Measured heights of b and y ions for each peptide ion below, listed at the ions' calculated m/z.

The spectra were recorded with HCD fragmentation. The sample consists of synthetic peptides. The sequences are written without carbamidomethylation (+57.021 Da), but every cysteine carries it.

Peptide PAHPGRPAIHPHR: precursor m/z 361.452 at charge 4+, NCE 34
[156.593] 3 "y2++"
[169.097] 8 "b2"
[175.119] 45 "y1"
[205.119] 29 "y3++"
[273.648] 2 "y4++"
[306.156] 9 "b3"
[308.669] 5 "b6++"
[312.178] 30 "y2"
[365.709] 3 "y6++"
[379.884] 9 "y10+++"
[392.714] 8 "b8++"
[409.231] 49 "y3"
[414.235] 4 "y7++"
[425.571] 5 "y11+++"
[449.250] 6 "y12+++"
[449.256] 6 "b9++"
[520.797] 6 "y9++"
[546.290] 6 "y4"
[569.323] 100 "y10++"
[616.331] 3 "b6"
[730.411] 7 "y6"
[784.421] 4 "b8"
[827.464] 17 "y7"
[897.505] 3 "b9"

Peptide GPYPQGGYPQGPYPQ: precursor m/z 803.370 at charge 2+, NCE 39
[147.076] 27 "y1"
[155.081] 10 "b2"
[244.129] 100 "y2"
[318.145] 6 "b3"
[407.193] 2 "y3"
[415.198] 2 "b4"
[504.245] 2 "y4"
[543.256] 6 "b5"
[561.267] 3 "y5"
[600.278] 3 "b6"
[657.299] 2 "b7"
[786.378] 3 "y7"
[820.362] 5 "b8"
[917.415] 1 "b9"
[1045.474] 1 "b10"
[1102.495] 2 "b11"

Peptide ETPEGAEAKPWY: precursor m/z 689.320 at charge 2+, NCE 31
[182.081] 11 "y1"
[231.098] 9 "b2"
[328.150] 1 "b3"
[368.160] 9 "y2"
[461.227] 1 "y8++"
[465.213] 47 "y3"
[514.214] 1 "b5"
[525.748] 1 "y9++"
[574.275] 100 "y10++"
[585.251] 1 "b6"
[593.308] 12 "y4"
[624.798] 3 "y11++"
[664.345] 11 "y5"
[714.294] 1 "b7"
[785.331] 1 "b8"
[793.388] 9 "y6"
[864.425] 5 "y7"
[921.446] 28 "y8"
[1050.489] 12 "y9"
[1147.542] 9 "y10"
[1196.558] 1 "b11"

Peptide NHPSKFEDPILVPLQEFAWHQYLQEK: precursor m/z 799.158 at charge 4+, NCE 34
[147.113] 12 "y1"
[252.109] 100 "b2"
[276.155] 11 "y2"
[349.162] 3 "b3"
[404.214] 11 "y3"
[420.704] 11 "b7++"
[436.194] 2 "b4"
[473.243] 5 "y7++"
[478.217] 18 "b8++"
[517.298] 13 "y4"
[526.743] 12 "b9++"
[564.289] 3 "b5"
[566.283] 6 "y8++"
[583.285] 26 "b10++"
[606.305] 13 "y14+++"
[639.828] 20 "b11++"
[675.336] 5 "y10++"
[680.361] 13 "y5"
[688.358] 3 "b18+++"
[689.362] 6 "b12++"
[739.857] 6 "y11++"
[794.430] 3 "b14++"
[803.886] 11 "y12++"
[808.420] 15 "y6"
[840.400] 9 "b7"
[860.428] 10 "y13++"
[908.954] 61 "y14++"
[945.479] 20 "y7"
[955.427] 14 "b8"
[958.489] 12 "y15++"
[1015.031] 5 "y16++"
[1052.480] 3 "b9"
[1131.558] 13 "y8"
[1202.595] 12 "y9"
[1278.648] 5 "b11"
[1349.664] 9 "y10"
[1377.716] 4 "b12"
[1478.706] 6 "y11"
[1816.902] 7 "y14"

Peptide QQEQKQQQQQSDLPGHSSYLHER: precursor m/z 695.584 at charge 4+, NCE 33
[175.119] 14 "y1"
[257.124] 20 "b2"
[394.860] 6 "y10+++"
[441.220] 19 "y3"
[514.749] 15 "y8++"
[591.786] 100 "y10++"
[648.328] 37 "y11++"
[659.312] 9 "b17+++"
[705.842] 9 "y12++"
[717.368] 16 "y5"
[749.358] 32 "y13++"
[770.379] 9 "b6"
[804.400] 30 "y6"
[813.387] 18 "y14++"
[877.416] 9 "y15++"
[891.432] 49 "y7"
[1005.475] 10 "y17++"
[1085.512] 14 "y9"
[1182.565] 36 "y10"

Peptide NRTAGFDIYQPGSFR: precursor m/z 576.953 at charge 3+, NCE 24
[175.119] 1 "y1"
[271.151] 1 "b2"
[282.150] 21 "y5++"
[322.187] 2 "y2"
[324.167] 1 "b6++"
[346.180] 1 "y6++"
[372.199] 1 "b3"
[381.680] 7 "b7++"
[409.219] 1 "y3"
[427.711] 2 "y7++"
[438.222] 9 "b8++"
[443.236] 1 "b4"
[466.241] 5 "y4"
[500.258] 2 "b5"
[519.754] 5 "b9++"
[563.294] 100 "y5"
[583.783] 3 "b10++"
[632.309] 1 "b11++"
[647.326] 4 "b6"
[691.352] 20 "y6"
[762.353] 40 "b7"
[854.416] 16 "y7"
[875.437] 52 "b8"
[967.500] 1 "y8"
[1038.500] 13 "b9"
[1082.526] 1 "y9"
[1166.559] 8 "b10"

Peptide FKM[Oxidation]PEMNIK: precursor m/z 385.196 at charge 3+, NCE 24
[147.113] 16 "y1"
[212.107] 6 "b3++"
[253.144] 2 "y4++"
[260.197] 10 "y2"
[260.633] 1 "b4++"
[276.171] 15 "b2"
[325.154] 16 "b5++"
[366.191] 16 "y6++"
[374.240] 17 "y3"
[390.675] 1 "b6++"
[423.206] 14 "b3"
[439.709] 7 "y7++"
[447.696] 2 "b7++"
[503.757] 100 "y8++"
[505.280] 64 "y4"
[520.259] 3 "b4"
[634.323] 10 "y5"
[649.301] 6 "b5"
[731.376] 35 "y6"
[780.342] 2 "b6"
[878.411] 7 "y7"
[894.385] 4 "b7"

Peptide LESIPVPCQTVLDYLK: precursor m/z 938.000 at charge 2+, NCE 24
[147.113] 2 "y1"
[243.134] 18 "b2"
[260.197] 2 "y2"
[330.166] 35 "b3"
[423.260] 3 "y3"
[443.250] 10 "b4"
[538.287] 2 "y4"
[540.303] 2 "b5"
[618.818] 46 "y10++"
[639.371] 6 "b6"
[651.371] 3 "y5"
[668.352] 1 "y11++"
[716.879] 54 "y12++"
[750.440] 1 "y6"
[773.421] 8 "y13++"
[816.937] 2 "y14++"
[851.487] 2 "y7"
[979.546] 1 "y8"
[1139.577] 2 "y9"
[1236.629] 70 "y10"
[1335.698] 4 "y11"
[1337.713] 1 "b12"
[1432.750] 100 "y12"
[1632.867] 1 "y14"

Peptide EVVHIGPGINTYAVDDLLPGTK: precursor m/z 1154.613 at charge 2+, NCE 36
[147.113] 8 "y1"
[229.118] 8 "b2"
[248.160] 12 "y2"
[305.182] 12 "y3"
[402.235] 100 "y4"
[465.246] 46 "b4"
[515.319] 5 "y5"
[559.304] 3 "b11++"
[578.330] 12 "b5"
[628.403] 3 "y6"
[635.351] 7 "b6"
[676.354] 3 "b13++"
[789.425] 5 "b8"
[902.509] 2 "b9"
[1016.552] 4 "b10"
[1117.600] 3 "b11"
[1680.823] 2 "b16"
[1730.896] 2 "y17"

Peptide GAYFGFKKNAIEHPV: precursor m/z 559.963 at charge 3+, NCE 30
[118.086] 3 "y1"
[129.066] 13 "b2"
[215.139] 100 "y2"
[292.129] 37 "b3"
[333.184] 2 "y6++"
[352.198] 9 "y3"
[454.253] 3 "y8++"
[481.241] 8 "y4"
[518.301] 12 "y9++"
[542.782] 3 "b10++"
[591.835] 12 "y10++"
[594.325] 7 "y5"
[620.346] 91 "y11++"
[665.362] 9 "y6"
[693.880] 95 "y12++"
[732.375] 25 "b13++"
[775.412] 35 "y13++"
[779.405] 12 "y7"
[899.477] 2 "b8"
[907.500] 10 "y8"

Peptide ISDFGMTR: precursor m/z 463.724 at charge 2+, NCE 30
[175.119] 7 "y1"
[201.123] 15 "b2"
[276.167] 3 "y2"
[306.152] 1 "y5++"
[316.150] 8 "b3"
[407.207] 3 "y3"
[464.229] 30 "y4"
[611.297] 51 "y5"
[726.324] 64 "y6"
[813.356] 100 "y7"